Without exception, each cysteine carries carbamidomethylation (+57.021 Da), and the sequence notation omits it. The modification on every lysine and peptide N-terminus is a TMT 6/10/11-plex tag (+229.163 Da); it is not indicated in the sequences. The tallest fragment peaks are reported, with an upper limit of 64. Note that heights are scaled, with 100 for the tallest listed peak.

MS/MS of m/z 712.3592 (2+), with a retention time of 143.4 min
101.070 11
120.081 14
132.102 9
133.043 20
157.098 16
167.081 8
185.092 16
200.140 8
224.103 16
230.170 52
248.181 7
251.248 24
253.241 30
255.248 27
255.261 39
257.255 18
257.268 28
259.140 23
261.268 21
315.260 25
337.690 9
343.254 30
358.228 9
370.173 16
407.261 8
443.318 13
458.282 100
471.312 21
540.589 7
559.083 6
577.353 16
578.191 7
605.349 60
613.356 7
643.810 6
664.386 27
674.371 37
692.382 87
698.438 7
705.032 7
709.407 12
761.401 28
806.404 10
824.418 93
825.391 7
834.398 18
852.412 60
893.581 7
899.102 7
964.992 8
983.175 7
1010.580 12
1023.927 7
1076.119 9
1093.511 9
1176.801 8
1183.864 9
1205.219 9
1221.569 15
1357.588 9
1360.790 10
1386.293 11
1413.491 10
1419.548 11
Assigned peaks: 132.102 y1 +I; 343.254 b1 +I; 458.282 b2 +D; 605.349 b3 +F; 692.382 b4 +S; 852.412 b5 +C; 1093.511 b8 +PSG; 1221.569 b9 +Q; 674.371 b4-H2O; 834.398 b5-H2O; 315.260 a1; 577.353 a3; 664.386 a4; 824.418 a5; 370.173 internal PSGQ; 101.070 immonium Q; 120.081 immonium F; 133.043 immonium C(cam); 230.170 intact tag
Peptide matches:
1. IDFSCPSGQAI | 99%
Mods: only the fixed ones
Theoretical neutral mass: 1422.7016 Da
Precursor error: +1.6 ppm
Intensity explained: 55%
Source protein: Dermatopontin (MGAL_10B003483, A0A8B6EBN9)
Protein's organism: Mytilus galloprovincialis
Observed mass: 1422.704 Da
Termini: one end was not made by the enzyme

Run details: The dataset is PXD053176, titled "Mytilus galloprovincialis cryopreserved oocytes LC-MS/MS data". The sample under study is from Mytilus galloprovincialis. Protease: trypsin. MS used: LTQ Orbitrap Elite.